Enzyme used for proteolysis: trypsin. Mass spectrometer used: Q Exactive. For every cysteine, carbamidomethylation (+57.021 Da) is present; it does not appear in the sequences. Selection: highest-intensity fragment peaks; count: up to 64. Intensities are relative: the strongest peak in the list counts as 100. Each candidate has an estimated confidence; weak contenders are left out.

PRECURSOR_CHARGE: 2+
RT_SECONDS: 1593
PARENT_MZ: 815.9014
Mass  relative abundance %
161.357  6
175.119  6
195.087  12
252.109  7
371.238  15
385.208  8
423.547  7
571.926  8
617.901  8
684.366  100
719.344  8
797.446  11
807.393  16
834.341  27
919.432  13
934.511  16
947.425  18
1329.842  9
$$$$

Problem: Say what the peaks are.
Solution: 175.119 y1; 195.087 b2; 252.109 b3; 371.238 y3; 684.366 y6; 797.446 y7; 807.393 prec-17(2+); 834.341 b8; 919.432 a9; 934.511 y8; 947.425 b9

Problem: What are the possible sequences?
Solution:
#1 HGGEQTSHIPSEVPR, probability 99%

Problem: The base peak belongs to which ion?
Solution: The ion y6 gives the peak at m/z 684.366; it corresponds to the last 6 residues (PSEVPR), charge 1+.

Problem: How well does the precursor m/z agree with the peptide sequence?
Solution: The expected m/z is 815.9002, making the error +1.4 ppm.